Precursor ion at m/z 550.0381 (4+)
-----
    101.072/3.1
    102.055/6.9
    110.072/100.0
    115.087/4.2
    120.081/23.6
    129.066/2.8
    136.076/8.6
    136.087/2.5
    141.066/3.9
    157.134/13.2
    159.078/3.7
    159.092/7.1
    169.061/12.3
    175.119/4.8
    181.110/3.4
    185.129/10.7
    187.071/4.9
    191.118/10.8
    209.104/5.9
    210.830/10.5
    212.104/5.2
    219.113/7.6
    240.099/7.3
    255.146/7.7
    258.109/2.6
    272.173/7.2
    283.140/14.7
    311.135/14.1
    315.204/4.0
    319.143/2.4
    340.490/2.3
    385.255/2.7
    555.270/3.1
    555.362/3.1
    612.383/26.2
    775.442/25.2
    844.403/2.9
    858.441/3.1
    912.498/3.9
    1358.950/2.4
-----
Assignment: EGAALAFAHGFNVHYGAVIPR
ID confidence: 90%
Formula: C102H149N29O26 | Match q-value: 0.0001 | From protein: Ketol-acid reductoisomerase (NADP(+)) (ilvC, Q0KCU2) | Taxon: Cupriavidus necator
Peak identities: 110.072: immonium H; 612.383: y6; 775.442: y7; 120.081: immonium F; 311.135: b4-H2O; 157.134: AL-CO internal; 169.061: b2-H2O; 191.118: AF-CO internal; 185.129: AL internal; 136.076: immonium Y; 255.146: y2-NH3; 219.113: AF internal; 240.099: b3-H2O; 272.173: y2; 102.055: a1; 209.104: AH internal; 187.071: b2; 175.119: y1; 912.498: y8; 159.078: a2; 181.110: AH-CO internal; 555.362: y5; 101.072: GA-CO internal; 129.066: GA internal; 385.255: y3; 258.109: b3; 319.143: GFN internal

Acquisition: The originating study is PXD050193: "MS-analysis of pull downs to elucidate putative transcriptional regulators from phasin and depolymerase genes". Sample origin: Cupriavidus necator H16. Experimental condition: strain: Re2058/pCB113 (derived from H16); material: promoter pull-down eluate from crude protein extract; medium: mineral salts medium with canola oil and urea; treatment: promoter DNA pull-down. Protease used: trypsin. Run on Q Exactive HF. The peak lists were processed by MaxQuant, which moves fragments of known charge to their 1+ m/z.